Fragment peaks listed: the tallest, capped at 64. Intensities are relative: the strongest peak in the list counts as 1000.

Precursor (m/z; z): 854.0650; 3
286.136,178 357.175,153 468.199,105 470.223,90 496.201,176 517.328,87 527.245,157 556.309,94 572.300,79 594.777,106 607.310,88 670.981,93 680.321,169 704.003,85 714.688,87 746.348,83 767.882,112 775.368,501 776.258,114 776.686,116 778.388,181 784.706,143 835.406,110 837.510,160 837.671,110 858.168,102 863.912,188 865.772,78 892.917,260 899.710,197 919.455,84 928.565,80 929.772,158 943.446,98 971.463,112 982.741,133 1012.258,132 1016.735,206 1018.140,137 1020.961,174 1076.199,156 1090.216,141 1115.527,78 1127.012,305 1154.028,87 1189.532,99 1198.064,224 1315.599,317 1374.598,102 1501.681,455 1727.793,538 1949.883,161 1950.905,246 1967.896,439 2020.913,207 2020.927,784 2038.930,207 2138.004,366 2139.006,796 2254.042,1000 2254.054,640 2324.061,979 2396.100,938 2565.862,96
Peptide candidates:
1. DGWHSWPIAHQWPQGPSAVDAAF, probability 0.99
Modified residues: none
Elemental formula: C120H158N32O32
Calculated monoisotopic mass: 2559.1720 Da
Share of listed intensity explained: 39%
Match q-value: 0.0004
Protein: Hemopexin (HPX, P02790)
Location: 290-312
Observed mass: 2559.173 Da
Stretches of unproven order: D1-H4, S5-Q11, P13-Q14, G15-P16
Assigned peaks: 680.321: y7+, 496.201: b4+, 1315.599: b11+, 1501.681: b12+, 863.912: b14++, 1967.896: b17+, 2038.930: b18+, 2138.004: b19+, 1127.012: b20++, 2324.061: b21+, 1198.064: b22++, 1949.883: b17-H2O+, 1950.905: b17-NH3+, 2020.913: b18-H2O+, 1154.028: b21-NH3++, 1189.532: b22-NH3++, 468.199: a4+, 357.175: int. AVDA, 470.223: int. PSAVD, 2139.006: b19+ M+1

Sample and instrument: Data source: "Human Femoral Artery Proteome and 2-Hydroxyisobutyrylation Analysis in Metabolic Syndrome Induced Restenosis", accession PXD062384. Taxon: Homo sapiens. The enzyme used for digestion was trypsin. Which instrument? timsTOF Pro. Charge deconvolution was applied to those fragments whose charge was readable.